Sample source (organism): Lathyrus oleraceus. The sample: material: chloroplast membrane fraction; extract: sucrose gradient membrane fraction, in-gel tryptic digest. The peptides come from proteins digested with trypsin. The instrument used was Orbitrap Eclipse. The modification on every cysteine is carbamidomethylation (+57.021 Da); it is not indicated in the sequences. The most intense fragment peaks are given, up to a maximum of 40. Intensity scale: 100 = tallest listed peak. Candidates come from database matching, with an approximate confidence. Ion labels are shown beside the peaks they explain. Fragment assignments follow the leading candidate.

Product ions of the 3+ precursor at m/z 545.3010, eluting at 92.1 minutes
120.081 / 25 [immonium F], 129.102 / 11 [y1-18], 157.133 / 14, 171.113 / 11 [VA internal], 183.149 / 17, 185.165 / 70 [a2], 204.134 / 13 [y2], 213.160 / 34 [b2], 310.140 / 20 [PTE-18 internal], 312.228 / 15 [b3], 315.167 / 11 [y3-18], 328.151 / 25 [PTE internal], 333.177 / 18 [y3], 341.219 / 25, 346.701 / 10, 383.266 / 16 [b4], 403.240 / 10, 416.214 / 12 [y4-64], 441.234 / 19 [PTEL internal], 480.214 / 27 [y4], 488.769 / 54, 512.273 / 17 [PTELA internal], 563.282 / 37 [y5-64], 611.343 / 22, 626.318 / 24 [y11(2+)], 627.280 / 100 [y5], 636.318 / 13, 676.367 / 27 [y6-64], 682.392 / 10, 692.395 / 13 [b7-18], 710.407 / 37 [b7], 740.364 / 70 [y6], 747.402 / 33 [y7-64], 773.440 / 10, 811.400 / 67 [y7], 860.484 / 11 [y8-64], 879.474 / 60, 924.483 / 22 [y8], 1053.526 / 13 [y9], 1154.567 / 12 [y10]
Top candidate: LVVAPTELAIFM(ox)EGK
Chance of being right: 0.99
Mods: oxidation on M12
Chemical formula: C75H124N16O22S
Theoretical neutral mass: 1632.8797 Da
Bond coverage: 12 of 14
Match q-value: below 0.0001
Source protein: ATP-dependent zinc metalloprotease FTSH 7 (KIW84_011674, A0A9D5BFK3)
Location: 776-790
Organism: Pisum sativum